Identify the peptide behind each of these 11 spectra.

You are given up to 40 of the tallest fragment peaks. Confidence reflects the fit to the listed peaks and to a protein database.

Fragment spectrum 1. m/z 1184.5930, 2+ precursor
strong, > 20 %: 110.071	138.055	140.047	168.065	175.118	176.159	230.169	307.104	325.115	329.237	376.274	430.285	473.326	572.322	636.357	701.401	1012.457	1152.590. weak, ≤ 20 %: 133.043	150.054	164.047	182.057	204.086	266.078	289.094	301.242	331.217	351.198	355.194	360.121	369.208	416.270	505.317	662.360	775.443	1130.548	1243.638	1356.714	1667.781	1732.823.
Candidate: (tmt)-VSLGDGEENLIC(cam)TDMEK(tmt), confident, 99%
Matched intensity: 39%
Peak identities: immonium C(cam) = 133.043 | whole tag = 230.169 | a1 = 301.242 | b1 = 329.237 | y1 = 376.274 | b2 = 416.270 | y2 = 505.317 | y3 = 636.357 | b5 = 701.401 | y6 = 1012.457 | b9 = 1130.548 | b10 = 1243.638 | b11 = 1356.714 | y12 = 1667.781 | b14 = 1732.823

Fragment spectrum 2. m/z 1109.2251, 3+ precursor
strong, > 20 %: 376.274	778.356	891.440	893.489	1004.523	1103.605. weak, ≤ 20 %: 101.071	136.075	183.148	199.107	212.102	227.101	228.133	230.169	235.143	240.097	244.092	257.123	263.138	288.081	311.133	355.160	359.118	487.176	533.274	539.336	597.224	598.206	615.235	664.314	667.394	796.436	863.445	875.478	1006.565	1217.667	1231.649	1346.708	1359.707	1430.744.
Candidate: (tmt)-SSEMNILVQQADGDYVENPLPEQYK(tmt), confident, 99%
Matched intensity: 84%
Peak identities: immonium Q = 101.071 | immonium Y = 136.075 | internal-PE-CO = 199.107 | internal-NP = 212.102 | internal-PE = 227.101 | internal-NI = 228.133 | whole tag = 230.169 | internal-YV-CO = 235.143 | internal-EN = 244.092 | internal-QQ = 257.123 | internal-YV = 263.138 | internal-DGD = 288.081 | internal-PEQ = 355.160 | internal-ADGD = 359.118 | y1 = 376.274 | b3 = 533.274 | y2 = 539.336 | b4 = 664.314 | y3 = 667.394 | b5 = 778.356 | y4 = 796.436 | a6 = 863.445 | y5-H2O = 875.478 | b6 = 891.440 | y5 = 893.489 | b7 = 1004.523 | y6 = 1006.565 | y8 = 1217.667 | b9 = 1231.649 | y9 = 1346.708 | b10 = 1359.707 | b11 = 1430.744

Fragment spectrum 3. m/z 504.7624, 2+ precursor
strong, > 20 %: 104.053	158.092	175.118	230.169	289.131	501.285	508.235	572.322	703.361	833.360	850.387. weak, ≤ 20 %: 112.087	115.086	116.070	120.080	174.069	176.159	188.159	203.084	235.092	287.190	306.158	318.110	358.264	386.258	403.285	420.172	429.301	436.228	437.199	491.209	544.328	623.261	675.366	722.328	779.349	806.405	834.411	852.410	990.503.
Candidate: (tmt)-GVDAMMR, confident, 99%
Matched intensity: 77%
Peak identities: immonium M = 104.053 | immonium R-NH3 = 112.087 | y1-NH3 = 158.092 | y1 = 175.118 | internal-AM = 203.084 | whole tag = 230.169 | b1 = 287.190 | y2-NH3 = 289.131 | y2 = 306.158 | internal-DAM = 318.110 | a2 = 358.264 | b2 = 386.258 | y3-NH3 = 420.172 | y3 = 437.199 | y4-NH3 = 491.209 | b3 = 501.285 | y4 = 508.235 | a4 = 544.328 | b4 = 572.322 | y5 = 623.261 | a5 = 675.366 | b5 = 703.361 | y6 = 722.328

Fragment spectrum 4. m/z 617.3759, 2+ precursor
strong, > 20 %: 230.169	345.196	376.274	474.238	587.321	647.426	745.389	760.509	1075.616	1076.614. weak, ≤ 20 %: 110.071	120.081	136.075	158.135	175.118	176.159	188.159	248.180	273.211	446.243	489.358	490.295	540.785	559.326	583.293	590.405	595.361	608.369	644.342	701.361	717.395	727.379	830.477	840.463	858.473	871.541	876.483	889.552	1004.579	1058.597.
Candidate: (tmt)-DEIGTLK(tmt), confident, 99%
Matched intensity: 63%
Peak identities: whole tag = 230.169 | b1 = 345.196 | y1 = 376.274 | a2 = 446.243 | b2 = 474.238 | y2 = 489.358 | a3 = 559.326 | b3 = 587.321 | y3 = 590.405 | precursor-H2O²⁺ = 608.369 | b4 = 644.342 | y4 = 647.426 | a5 = 717.395 | b5-H2O = 727.379 | b5 = 745.389 | y5 = 760.509 | a6 = 830.477 | b6-H2O = 840.463 | b6 = 858.473 | y6-H2O = 871.541 | y6 = 889.552

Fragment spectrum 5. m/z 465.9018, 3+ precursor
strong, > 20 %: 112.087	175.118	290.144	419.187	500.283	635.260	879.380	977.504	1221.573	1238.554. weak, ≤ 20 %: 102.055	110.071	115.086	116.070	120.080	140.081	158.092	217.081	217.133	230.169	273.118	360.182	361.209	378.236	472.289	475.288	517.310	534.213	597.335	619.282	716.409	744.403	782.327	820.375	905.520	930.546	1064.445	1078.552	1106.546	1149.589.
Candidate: (tmt)-MRPFTDEDR, confident, 99%
Matched intensity: 75%
Peak identities: immonium E = 102.055 | immonium R-NH3 = 112.087 | immonium F = 120.080 | y1-NH3 = 158.092 | y1 = 175.118 | internal-TD = 217.081 | whole tag = 230.169 | y2-NH3 = 273.118 | y2 = 290.144 | b1 = 361.209 | y3 = 419.187 | b2-NH3 = 500.283 | b2 = 517.310 | y4 = 534.213 | b3-NH3 = 597.335 | y5 = 635.260 | b4-NH3 = 744.403 | y6 = 782.327 | y7 = 879.380 | b6 = 977.504 | a7 = 1078.552 | b7 = 1106.546 | b8 = 1221.573

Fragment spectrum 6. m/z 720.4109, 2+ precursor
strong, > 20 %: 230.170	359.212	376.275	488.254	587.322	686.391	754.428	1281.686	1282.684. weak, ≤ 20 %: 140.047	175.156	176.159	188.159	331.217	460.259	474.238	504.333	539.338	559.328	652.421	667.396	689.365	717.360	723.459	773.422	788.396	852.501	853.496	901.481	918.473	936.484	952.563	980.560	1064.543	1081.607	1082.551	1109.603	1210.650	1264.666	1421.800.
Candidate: (tmt)-TEQEALYK(tmt), confident, 99%
Matched intensity: 39%
Peak identities: whole tag = 230.170 | b1 = 331.217 | y1 = 376.275 | b2 = 460.259 | y2 = 539.338 | y3 = 652.421 | a4 = 689.365 | b4 = 717.360 | y4 = 723.459 | b5 = 788.396 | y5 = 852.501 | b6 = 901.481 | y6 = 980.560 | b7 = 1064.543 | y7 = 1109.603

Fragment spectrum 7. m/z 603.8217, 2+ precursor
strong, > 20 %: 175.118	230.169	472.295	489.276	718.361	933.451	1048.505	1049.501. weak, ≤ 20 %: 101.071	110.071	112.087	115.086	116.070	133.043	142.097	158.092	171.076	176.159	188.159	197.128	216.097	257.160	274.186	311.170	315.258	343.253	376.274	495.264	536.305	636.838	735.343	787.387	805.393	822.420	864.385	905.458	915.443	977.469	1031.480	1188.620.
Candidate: (tmt)-LEMDSQVR, confident, 99%
Matched intensity: 64%
Peak identities: immonium Q = 101.071 | immonium R-NH3 = 112.087 | y1-NH3 = 158.092 | y1 = 175.118 | internal-SQ = 216.097 | whole tag = 230.169 | y2-NH3 = 257.160 | y2 = 274.186 | a1 = 315.258 | b1 = 343.253 | b2 = 472.295 | y4 = 489.276 | b4 = 718.361 | y6 = 735.343 | b5-H2O = 787.387 | b5 = 805.393 | y7 = 864.385 | a6 = 905.458 | b6-H2O = 915.443 | b6 = 933.451

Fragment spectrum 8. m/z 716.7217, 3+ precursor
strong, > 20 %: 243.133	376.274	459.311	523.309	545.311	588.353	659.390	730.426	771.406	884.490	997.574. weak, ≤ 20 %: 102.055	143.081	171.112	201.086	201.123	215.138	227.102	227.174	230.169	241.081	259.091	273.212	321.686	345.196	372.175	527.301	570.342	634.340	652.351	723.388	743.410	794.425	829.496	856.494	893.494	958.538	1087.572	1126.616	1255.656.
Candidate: (tmt)-DVTPEILEEVAAEM(ox)K(tmt), confident, 99%
Matched intensity: 98%
Peak identities: immonium E = 102.055 | internal-AA = 143.081 | internal-VA = 171.112 | internal-AE = 201.086 | internal-VT = 201.123 | internal-EI-CO = 215.138 | internal-PE = 227.102 | internal-IL = 227.174 | whole tag = 230.169 | internal-EE-H2O = 241.081 | internal-EI = 243.133 | internal-EE = 259.091 | b1 = 345.196 | internal-LEE = 372.175 | y1 = 376.274 | y2-CH4SO = 459.311 | y2 = 523.309 | b3-H2O = 527.301 | b3 = 545.311 | y3-CH4SO = 588.353 | y3-H2O = 634.340 | y3 = 652.351 | y4-CH4SO = 659.390 | y4 = 723.388 | y5-CH4SO = 730.426 | a5 = 743.410 | b5 = 771.406 | y5 = 794.425 | y6-CH4SO = 829.496 | a6 = 856.494 | b6 = 884.490 | y6 = 893.494 | y7-CH4SO = 958.538 | b7 = 997.574 | y8-CH4SO = 1087.572 | b8 = 1126.616 | b9 = 1255.656

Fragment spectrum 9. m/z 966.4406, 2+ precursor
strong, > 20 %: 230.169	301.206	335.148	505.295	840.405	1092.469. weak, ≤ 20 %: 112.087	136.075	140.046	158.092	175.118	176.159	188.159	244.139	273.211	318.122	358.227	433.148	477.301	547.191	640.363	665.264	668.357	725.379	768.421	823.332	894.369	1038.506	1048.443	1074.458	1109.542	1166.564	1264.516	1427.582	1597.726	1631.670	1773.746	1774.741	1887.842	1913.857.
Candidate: (tmt)-AGFYGDPTAGTTNDC(cam)R, confident, 99%
Matched intensity: 90%
Peak identities: immonium R-NH3 = 112.087 | immonium Y = 136.075 | y1-NH3 = 158.092 | y1 = 175.118 | whole tag = 230.169 | a1 = 273.211 | b1 = 301.206 | y2-NH3 = 318.122 | y2 = 335.148 | b2 = 358.227 | y3-NH3 = 433.148 | a3 = 477.301 | b3 = 505.295 | y4-NH3 = 547.191 | a4 = 640.363 | y5 = 665.264 | b4 = 668.357 | b5 = 725.379 | y7 = 823.332 | b6 = 840.405 | y8 = 894.369 | b8 = 1038.506 | y10-H2O = 1074.458 | y10 = 1092.469 | b9 = 1109.542 | b10 = 1166.564 | y12 = 1264.516 | y13 = 1427.582 | b14 = 1597.726 | y15 = 1631.670

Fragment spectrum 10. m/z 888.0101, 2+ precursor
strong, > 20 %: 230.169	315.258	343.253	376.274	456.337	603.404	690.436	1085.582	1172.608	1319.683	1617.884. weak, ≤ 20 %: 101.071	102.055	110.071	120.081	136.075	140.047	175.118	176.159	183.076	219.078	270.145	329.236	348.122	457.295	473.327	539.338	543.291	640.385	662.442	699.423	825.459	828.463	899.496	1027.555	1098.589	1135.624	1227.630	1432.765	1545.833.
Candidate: (tmt)-LLFSPYGQTYK(tmt), confident, 99%
Matched intensity: 70%
Peak identities: immonium Q = 101.071 | immonium F = 120.081 | immonium Y = 136.075 | whole tag = 230.169 | a1 = 315.258 | b1 = 343.253 | y1 = 376.274 | b2 = 456.337 | y2 = 539.338 | y7²⁺ = 543.291 | b3 = 603.404 | y3 = 640.385 | a4 = 662.442 | b4 = 690.436 | y5 = 825.459 | y7 = 1085.582 | b8 = 1135.624 | y8 = 1172.608 | y9 = 1319.683 | y10 = 1432.765

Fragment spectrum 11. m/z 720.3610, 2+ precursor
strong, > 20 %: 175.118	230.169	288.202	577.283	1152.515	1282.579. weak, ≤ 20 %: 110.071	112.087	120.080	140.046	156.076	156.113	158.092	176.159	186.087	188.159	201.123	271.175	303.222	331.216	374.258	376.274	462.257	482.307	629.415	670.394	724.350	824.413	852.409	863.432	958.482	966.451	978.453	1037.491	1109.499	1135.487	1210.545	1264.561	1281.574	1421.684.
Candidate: (tmt)-TMDFQNADLR, confident, 99%
Matched intensity: 75%
Peak identities: immonium R-NH3 = 112.087 | immonium F = 120.080 | y1-NH3 = 158.092 | y1 = 175.118 | internal-NA = 186.087 | whole tag = 230.169 | y2-NH3 = 271.175 | y2 = 288.202 | a1 = 303.222 | b1 = 331.216 | b2 = 462.257 | b3 = 577.283 | b4 = 724.350 | a5 = 824.413 | b5 = 852.409 | y7 = 863.432 | b6 = 966.451 | y8 = 978.453 | b7 = 1037.491 | y9 = 1109.499 | b8-NH3 = 1135.487 | b8 = 1152.515

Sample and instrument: Species sampled: Nematostella vectensis. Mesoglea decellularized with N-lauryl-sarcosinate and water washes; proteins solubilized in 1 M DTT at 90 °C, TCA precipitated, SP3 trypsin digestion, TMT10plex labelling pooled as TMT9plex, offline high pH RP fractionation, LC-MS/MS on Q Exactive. Digested with trypsin. Run on Q Exactive.